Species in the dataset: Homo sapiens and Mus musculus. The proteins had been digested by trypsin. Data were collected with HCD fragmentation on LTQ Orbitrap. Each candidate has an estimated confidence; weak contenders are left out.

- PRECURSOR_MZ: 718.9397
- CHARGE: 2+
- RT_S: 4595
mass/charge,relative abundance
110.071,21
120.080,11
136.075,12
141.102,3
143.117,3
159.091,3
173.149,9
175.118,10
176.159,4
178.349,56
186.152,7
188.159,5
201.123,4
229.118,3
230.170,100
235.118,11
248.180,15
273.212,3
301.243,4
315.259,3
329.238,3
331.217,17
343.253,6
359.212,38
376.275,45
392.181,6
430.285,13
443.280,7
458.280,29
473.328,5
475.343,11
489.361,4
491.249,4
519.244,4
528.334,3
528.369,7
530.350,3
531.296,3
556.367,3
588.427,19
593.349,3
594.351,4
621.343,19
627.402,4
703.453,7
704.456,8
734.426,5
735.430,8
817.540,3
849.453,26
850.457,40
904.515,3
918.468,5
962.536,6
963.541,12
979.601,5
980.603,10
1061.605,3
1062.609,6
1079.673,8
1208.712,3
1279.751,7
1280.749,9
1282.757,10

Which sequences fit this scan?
{"(+229.16)-EVYLDLVK(+229.16)": "99%"}

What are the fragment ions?
imm Y (136.075); tag ion (230.170); a1+ (331.217); b1+ (359.212); y1+ (376.275); int YLD (392.181); a2+ (430.285); b2+ (458.280); y2+ (475.343); int VYLD (491.249); y3+ (588.427); a3+ (593.349); b3+ (621.343); y4+ (703.453); b4+ (734.426); b5+ (849.453); b6+ (962.536); y6+ (979.601); b7+ (1061.605)

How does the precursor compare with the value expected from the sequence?
-3.0 ppm, based on a calculated m/z of 718.9419.

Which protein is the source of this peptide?
TOM1-like protein 1 (TOM1L1, O75674, Homo sapiens), residues 141 to 148.

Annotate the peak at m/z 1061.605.
The ion observed at m/z 1061.605 is b7+. It represents the first 7 residues (EVYLDLV), charge 1+.

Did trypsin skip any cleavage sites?
None.